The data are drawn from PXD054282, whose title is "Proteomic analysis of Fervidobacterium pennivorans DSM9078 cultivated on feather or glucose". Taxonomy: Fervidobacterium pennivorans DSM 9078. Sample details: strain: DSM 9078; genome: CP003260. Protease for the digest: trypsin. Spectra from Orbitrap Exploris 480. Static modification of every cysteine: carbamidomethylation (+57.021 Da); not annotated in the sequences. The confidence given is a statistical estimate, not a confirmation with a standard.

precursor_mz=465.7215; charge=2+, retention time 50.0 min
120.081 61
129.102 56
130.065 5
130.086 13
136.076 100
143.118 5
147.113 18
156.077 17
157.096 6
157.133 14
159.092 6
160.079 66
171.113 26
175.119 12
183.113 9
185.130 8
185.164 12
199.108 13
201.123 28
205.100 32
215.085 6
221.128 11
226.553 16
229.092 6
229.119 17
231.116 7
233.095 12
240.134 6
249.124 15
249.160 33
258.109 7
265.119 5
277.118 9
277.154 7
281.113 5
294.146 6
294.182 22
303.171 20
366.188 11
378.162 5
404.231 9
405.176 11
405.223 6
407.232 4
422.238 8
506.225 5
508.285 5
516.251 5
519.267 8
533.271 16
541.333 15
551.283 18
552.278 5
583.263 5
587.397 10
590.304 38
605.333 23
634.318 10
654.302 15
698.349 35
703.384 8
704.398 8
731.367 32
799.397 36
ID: MTFEQFK (0.99)
Modifications: none | Elemental formula: C43H63N9O12S | Cleavages seen: 6 of 6 | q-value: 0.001 | From protein: Zn-dependent protease-like protein (Ferpe_1908, H9UEL4) | Observed mass: 929.428 Da
Ions assigned: 120.081 -> imm(F), 129.102 -> y1-H2O, 799.397 -> y6, 698.349 -> y5, 205.100 -> a2, 294.182 -> y2, 147.113 -> y1, 551.283 -> y4, 533.271 -> y4-H2O, 130.086 -> y1-NH3, 233.095 -> b2, 405.176 -> int FEQ, 404.231 -> y3-H2O, 422.238 -> y3, 277.154 -> y2-NH3, 215.085 -> b2-H2O, 506.225 -> int TFEQ